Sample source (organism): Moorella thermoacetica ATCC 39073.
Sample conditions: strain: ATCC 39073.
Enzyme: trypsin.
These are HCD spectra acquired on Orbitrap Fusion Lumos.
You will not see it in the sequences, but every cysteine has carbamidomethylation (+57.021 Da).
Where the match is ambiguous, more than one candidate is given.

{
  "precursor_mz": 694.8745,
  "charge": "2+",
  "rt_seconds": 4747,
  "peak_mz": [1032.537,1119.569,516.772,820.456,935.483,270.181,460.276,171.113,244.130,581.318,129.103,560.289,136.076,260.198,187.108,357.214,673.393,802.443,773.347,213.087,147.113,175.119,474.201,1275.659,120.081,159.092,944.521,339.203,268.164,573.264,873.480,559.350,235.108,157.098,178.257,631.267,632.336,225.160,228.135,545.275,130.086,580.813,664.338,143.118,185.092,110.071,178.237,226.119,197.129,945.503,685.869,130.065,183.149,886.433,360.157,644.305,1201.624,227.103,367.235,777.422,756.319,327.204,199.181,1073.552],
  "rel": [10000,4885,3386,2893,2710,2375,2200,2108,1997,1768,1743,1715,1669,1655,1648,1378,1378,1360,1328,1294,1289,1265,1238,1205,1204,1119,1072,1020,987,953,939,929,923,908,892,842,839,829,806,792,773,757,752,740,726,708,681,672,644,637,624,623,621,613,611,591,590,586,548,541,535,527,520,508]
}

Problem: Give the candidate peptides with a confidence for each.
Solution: LGVSPDFNVAELK
Conf.: 99%
Close rivals: -

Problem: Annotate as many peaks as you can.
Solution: y9+ (1032.537), y10+ (1119.569), y9++ (516.772), y7+ (820.456), y8+ (935.483), b3+ (270.181), y4+ (460.276), b2+ (171.113), internal-GVS (244.130), y1-H2O+ (129.103), y10++ (560.289), y2+ (260.198), internal-VS (187.108), b4+ (357.214), y6+ (673.393), y7-H2O+ (802.443), internal-PD (213.087), y1+ (147.113), internal-PDFN (474.201), y12+ (1275.659), Imm-F (120.081), b4-H2O+ (339.203), internal-PDFNV (573.264), y5+ (559.350), internal-GV (157.098), y1-NH3+ (130.086), a2+ (143.118), internal-SP (185.092), internal-GVS-H2O (226.119), precursor-H2O++ (685.869), internal-PDF (360.157), internal-PDFNVA (644.305)